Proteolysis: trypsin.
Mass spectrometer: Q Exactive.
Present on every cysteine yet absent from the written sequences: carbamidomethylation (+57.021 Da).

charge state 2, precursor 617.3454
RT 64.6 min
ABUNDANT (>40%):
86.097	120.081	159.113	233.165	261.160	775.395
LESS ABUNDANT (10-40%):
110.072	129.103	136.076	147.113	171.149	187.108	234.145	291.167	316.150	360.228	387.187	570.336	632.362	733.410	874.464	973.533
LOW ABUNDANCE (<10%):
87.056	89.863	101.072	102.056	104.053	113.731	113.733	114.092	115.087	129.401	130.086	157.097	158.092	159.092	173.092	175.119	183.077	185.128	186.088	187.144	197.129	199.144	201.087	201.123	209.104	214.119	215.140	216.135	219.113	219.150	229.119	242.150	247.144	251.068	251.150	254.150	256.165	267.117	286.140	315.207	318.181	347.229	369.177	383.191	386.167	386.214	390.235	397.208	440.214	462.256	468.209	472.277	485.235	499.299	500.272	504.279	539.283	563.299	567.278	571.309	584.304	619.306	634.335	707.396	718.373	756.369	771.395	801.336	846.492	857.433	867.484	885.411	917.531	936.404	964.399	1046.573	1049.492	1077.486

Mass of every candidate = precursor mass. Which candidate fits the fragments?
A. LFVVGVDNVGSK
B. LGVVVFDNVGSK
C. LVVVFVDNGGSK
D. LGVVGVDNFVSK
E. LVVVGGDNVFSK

Pick A, LFVVGVDNVGSK. For the b and y ions, the match counts are 12 for A, 6 for B, 3 for C, 2 for D and 2 for E.

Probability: 99%
Identified fragments:
immonium L/I: 86.097
immonium N: 87.056
immonium F: 120.081
y1-H2O: 129.103
y1-NH3: 130.086
y1: 147.113
internal VG: 157.097
internal VV-CO: 171.149
internal VV: 199.144
internal NV: 214.119
y2-H2O: 216.135
internal FV-CO: 219.150
a2: 233.165
y2: 234.145
internal FV: 247.144
internal VVG: 256.165
b2: 261.160
y3: 291.167
b3: 360.228
internal GVDN: 386.167
y4: 390.235
y5: 504.279
y6: 619.306
y7: 718.373
y8: 775.395
y9-NH3: 857.433
y9: 874.464
y10: 973.533
Probable second peptide in the scan: SVEALTGIDISK (2+), giving b2 187.108, b3 316.150, y3 347.229, b4 387.187, y4 462.256, b5 500.272, y6 632.362, y7 733.410, y8 846.492, y9 917.531, y10 1046.573